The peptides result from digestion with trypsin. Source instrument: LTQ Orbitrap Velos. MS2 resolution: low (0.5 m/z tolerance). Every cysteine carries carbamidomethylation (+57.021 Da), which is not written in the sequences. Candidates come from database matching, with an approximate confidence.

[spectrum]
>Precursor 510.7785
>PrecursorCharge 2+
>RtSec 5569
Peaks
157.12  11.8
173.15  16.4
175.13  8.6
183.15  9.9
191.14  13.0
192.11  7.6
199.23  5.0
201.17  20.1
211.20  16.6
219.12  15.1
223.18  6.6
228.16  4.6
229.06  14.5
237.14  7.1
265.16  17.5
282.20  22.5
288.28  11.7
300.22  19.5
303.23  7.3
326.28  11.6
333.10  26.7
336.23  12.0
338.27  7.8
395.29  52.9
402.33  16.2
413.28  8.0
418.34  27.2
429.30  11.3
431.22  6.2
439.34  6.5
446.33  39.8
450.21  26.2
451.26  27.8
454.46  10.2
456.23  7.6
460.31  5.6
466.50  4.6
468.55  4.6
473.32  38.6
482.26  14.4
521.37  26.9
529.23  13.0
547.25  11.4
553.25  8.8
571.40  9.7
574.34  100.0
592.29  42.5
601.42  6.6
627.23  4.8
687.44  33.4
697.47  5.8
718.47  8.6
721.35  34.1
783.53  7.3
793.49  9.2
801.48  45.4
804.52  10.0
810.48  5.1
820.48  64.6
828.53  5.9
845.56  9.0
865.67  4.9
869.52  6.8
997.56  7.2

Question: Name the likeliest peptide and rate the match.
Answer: SIVEAAFQR, 0.99

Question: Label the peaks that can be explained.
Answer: 157.12 y1-H2O, 173.15 a2, 175.13 y1, 183.15 b2-H2O, 201.17 b2, 282.20 b3-H2O, 300.22 b3, 303.23 y2, 429.30 b4, 450.21 y3, 482.26 b5-H2O, 521.37 y4, 553.25 b6-H2O, 571.40 b6, 592.29 y5, 718.47 b7, 721.35 y6, 820.48 y7, 828.53 b8-H2O

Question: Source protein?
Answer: Uncharacterized protein family (UPF0160), putative (CGC21_36905, A0A3S7WQQ4), residues 274 to 282; number of other genes with the same peptide: 1.

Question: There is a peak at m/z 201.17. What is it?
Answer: That's b2 at m/z 201.17, in other words the first 2 residues (SI), charge 1+.